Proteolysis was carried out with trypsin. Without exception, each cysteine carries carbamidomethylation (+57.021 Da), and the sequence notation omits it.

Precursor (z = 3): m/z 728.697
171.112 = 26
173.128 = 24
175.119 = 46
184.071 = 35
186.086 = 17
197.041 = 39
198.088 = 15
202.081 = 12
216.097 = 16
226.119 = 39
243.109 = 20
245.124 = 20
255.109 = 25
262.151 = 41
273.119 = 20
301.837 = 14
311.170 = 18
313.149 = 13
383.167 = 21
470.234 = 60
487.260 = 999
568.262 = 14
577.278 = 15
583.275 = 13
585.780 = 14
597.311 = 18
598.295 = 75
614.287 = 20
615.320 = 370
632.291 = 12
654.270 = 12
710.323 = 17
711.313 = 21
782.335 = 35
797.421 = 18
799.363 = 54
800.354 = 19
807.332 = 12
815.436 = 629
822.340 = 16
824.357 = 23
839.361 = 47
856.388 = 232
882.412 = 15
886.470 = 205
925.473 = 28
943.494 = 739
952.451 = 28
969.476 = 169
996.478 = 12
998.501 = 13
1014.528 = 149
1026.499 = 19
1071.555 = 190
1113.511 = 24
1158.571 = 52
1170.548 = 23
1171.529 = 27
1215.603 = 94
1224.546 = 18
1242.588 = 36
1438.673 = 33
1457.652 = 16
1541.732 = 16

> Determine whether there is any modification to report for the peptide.
None to report.

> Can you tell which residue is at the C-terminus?
That is arginine (R).

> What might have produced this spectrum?
1. KNQNENAGLGSGAGASLQPQSR (confident, 99%)

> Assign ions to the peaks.
171.112 = int. GL | 175.119 = y1 | 184.071 = int. GSG-H2O | 186.086 = int. NA | 198.088 = int. QS-H2O | 202.081 = int. GSG | 216.097 = int. QS | 226.119 = b2-NH3 | 243.109 = int. NQ | 245.124 = y2-NH3 | 262.151 = y2 | 273.119 = int. GSGA | 313.149 = int. PQS | 470.234 = y4-NH3 | 487.260 = y4 | 585.780 = b12²⁺ | 597.311 = y5-H2O | 598.295 = y5-NH3 | 614.287 = b5 | 615.320 = y5 | 710.323 = b6-H2O | 711.313 = b6-NH3 | 782.335 = b7-NH3 | 797.421 = y7-H2O | 799.363 = b7 | 815.436 = y7 | 839.361 = b8-NH3 | 856.388 = b8 | 886.470 = y8 | 925.473 = y9-H2O | 943.494 = y9 | 952.451 = b9-NH3 | 969.476 = b9 | 996.478 = b21-H2O²⁺ | 998.501 = a10 | 1014.528 = y10 | 1026.499 = b10 | 1071.555 = y11 | 1113.511 = b11 | 1158.571 = y12 | 1170.548 = b12 | 1215.603 = y13 | 1224.546 = b13-NH3 | 1438.673 = b16-H2O

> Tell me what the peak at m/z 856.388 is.
Identity of m/z 856.388: b8 - the first 8 residues (KNQNENAG), charge 1+.

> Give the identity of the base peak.
The peak at m/z 487.260 comes from y4, that is, the last 4 residues (PQSR), charge 1+.